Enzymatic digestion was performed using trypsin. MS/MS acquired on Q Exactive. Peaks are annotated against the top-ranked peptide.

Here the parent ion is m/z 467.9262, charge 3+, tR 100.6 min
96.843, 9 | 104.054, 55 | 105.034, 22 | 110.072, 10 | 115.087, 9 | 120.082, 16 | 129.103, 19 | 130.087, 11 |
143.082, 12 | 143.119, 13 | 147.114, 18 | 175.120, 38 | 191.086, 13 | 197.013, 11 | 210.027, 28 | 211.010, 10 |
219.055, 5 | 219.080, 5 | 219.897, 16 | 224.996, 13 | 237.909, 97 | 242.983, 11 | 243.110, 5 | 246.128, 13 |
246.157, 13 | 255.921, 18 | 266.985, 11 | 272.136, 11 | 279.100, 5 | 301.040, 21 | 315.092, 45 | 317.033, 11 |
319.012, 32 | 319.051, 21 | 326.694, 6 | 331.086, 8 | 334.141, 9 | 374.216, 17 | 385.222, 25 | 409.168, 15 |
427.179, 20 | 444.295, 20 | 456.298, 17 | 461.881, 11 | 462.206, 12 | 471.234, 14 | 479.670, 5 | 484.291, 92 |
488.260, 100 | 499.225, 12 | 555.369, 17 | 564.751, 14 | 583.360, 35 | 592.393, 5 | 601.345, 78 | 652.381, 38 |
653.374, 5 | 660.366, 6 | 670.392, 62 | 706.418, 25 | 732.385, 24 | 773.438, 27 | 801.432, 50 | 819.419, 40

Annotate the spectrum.
175.12 y1
246.16 y2
374.22 y3
488.26 y4
601.35 y5
732.39 y6
819.42 y7
272.14 b2
385.22 b3
484.29 b4
583.36 b5
670.39 b6
801.43 b7
471.23 y4-NH3
652.38 b6-H2O
326.69 b6-H2O^2+
456.30 a4
773.44 a7
191.09 int. SM-CO
219.08 int. SM
243.11 int. NQ
104.05 imm. M

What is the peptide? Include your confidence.
RDLVVSMLNQAR
Est. probability: 99%
Runners-up: none in contention

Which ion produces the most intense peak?
Identity of m/z 488.260: y4 - the last 4 residues (NQAR), charge 1+.

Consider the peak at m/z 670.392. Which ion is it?
m/z 670.392 corresponds to b6, i.e. the first 6 residues (RDLVVS), charge 1+.

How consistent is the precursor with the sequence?
Error in ppm: +0.7 (calculated m/z 467.9259).